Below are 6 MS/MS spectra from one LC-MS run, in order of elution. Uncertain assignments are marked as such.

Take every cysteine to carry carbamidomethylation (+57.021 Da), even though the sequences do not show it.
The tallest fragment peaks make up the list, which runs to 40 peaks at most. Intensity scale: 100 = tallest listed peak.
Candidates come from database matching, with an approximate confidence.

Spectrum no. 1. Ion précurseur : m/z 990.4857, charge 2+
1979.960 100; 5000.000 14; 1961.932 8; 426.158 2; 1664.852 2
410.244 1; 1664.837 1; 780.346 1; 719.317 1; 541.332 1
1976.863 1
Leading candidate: CHQPEKPLVSDDLTGQR
P(correct): 60%
Also possible: none
Marked peaks: 426.158 is b3; 780.346 is b6; 1664.852 is y15-18; 1979.960 is precursor

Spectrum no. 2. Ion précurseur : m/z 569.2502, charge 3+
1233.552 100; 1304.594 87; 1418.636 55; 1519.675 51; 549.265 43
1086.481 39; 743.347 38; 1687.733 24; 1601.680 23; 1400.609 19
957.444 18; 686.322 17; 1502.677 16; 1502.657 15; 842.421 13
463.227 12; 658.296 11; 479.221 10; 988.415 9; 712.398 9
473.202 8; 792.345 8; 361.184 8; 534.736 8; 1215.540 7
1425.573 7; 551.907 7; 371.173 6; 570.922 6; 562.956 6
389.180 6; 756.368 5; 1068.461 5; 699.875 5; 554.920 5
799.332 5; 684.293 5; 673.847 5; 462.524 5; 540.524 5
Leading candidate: DATNAFEDVGHSTDAR
P(correct): 99%
Also possible: none
Marked peaks: 361.184 is y3; 549.265 is y5; 686.322 is y6; 743.347 is y7; 842.421 is y8; 957.444 is y9; 479.221 is y9(2+); 1086.481 is y10; 1233.552 is y11; 1304.594 is y12; 1418.636 is y13; 1519.675 is y14; 473.202 is b5; 1068.461 is y10-18; 534.736 is y10-18(2+); 1215.540 is y11-18; 1400.609 is y13-18; 1502.657 is y14-17

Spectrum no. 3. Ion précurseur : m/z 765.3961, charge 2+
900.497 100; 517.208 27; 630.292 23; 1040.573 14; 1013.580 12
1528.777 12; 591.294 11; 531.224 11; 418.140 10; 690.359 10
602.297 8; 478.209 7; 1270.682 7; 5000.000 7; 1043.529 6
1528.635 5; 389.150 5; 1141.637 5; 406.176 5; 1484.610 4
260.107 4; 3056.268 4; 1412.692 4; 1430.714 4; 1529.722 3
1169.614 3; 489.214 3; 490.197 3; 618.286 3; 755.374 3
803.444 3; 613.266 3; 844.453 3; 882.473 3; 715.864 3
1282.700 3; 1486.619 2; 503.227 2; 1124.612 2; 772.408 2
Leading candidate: SCIEPVLLAEQDR
P(correct): 90%
Also possible: none
Marked peaks: 618.286 is y5; 844.453 is y7; 1040.573 is y9; 1169.614 is y10; 1282.700 is y11; 490.197 is b4

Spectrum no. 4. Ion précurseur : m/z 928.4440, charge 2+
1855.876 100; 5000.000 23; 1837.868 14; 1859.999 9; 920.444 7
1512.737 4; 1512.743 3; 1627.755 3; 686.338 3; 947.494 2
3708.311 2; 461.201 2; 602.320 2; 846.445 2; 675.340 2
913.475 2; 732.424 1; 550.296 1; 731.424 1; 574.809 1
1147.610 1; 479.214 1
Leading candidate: EVDYSDSLTDKEWLR
P(correct): 90%
Also possible: none
Marked peaks: 731.424 is y5; 846.445 is y6; 947.494 is y7; 1147.610 is y9; 675.340 is y11(2+); 1512.737 is y12; 1627.755 is y13; 1855.876 is precursor

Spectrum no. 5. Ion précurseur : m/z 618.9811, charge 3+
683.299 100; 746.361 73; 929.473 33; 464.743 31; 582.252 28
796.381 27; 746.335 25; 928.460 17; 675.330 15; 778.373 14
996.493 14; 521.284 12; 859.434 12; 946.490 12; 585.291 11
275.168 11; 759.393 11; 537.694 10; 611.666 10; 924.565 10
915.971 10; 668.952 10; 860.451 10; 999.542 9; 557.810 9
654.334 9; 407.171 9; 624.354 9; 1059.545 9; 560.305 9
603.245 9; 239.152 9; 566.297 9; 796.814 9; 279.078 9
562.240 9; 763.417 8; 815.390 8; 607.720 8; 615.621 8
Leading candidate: FGHYGIAISLITYEDR
P(correct): 90%
Also possible: none
Marked peaks: 582.252 is y4; 683.299 is y5; 796.381 is y6; 996.493 is y8; 562.240 is b5; 675.330 is b6; 746.361 is b7; 859.434 is b8; 946.490 is b9; 1059.545 is b10; 778.373 is y6-18; 928.460 is b9-18; 464.743 is b9-18(2+); 521.284 is b10-18(2+)

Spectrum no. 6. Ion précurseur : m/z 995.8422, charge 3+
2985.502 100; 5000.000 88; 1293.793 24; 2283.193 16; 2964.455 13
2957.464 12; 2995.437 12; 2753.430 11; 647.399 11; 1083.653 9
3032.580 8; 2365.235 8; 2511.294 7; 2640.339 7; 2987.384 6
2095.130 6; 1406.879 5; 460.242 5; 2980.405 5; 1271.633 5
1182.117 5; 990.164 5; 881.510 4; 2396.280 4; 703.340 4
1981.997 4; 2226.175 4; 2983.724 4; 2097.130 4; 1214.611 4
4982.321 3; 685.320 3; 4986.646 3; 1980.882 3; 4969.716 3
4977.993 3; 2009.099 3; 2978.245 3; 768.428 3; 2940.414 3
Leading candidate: RAELEKEEIQLALEEAESALEQEEAK
P(correct): 60%
Also possible: none
Marked peaks: 1981.997 is b17; 990.164 is precursor-17(3+); 2985.502 is precursor

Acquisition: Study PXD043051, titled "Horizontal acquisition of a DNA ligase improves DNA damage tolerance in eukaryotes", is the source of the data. This one is from Adineta vaga. Recorded for this sample: material: whole animal soluble protein extract. Cleaved with trypsin. Instrument for these spectra: timsTOF Pro.